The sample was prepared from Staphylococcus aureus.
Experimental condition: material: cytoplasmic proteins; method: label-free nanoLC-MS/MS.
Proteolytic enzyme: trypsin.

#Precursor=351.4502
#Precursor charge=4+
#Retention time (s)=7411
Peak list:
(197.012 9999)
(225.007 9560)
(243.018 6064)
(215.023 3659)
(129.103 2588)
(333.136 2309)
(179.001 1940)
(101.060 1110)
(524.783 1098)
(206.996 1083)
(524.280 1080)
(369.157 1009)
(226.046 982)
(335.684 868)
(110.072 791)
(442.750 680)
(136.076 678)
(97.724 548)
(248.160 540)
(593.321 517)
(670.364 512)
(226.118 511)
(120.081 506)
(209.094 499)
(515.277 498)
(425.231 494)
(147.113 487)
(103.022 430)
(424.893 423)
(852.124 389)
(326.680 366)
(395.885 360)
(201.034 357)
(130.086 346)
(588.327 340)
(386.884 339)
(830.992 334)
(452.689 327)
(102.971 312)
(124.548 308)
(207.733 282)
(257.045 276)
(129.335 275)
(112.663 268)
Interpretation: LNKYTLHRETK
ID confidence: 90%
Other candidates: none close
Chemical formula: C62H103N19O18
Monoisotopic mass: 1401.7728 Da
Precursor error: -0.8 ppm
Intensity explained: 19%
Bonds covered: 6 of 10
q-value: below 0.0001
Protein: Large ribosomal subunit protein bL33B (rpmG2, P66230)
Stretches of unproven order: L1-N2, T5-L6, H7-E9
Peak labels: 129.10 [y1-18] | 524.78 [y8^2+i] | 524.28 [y8^2] | 335.68 [y5^2] | 110.07 [Imm-H] | 442.75 [y7^2] | 136.08 [Imm-Y] | 248.16 [y2] | 670.36 [y5] | 515.28 [y8-18^2] | 147.11 [y1] | 326.68 [y5-18^2] | 130.09 [y1-17] | 588.33 [y9^2]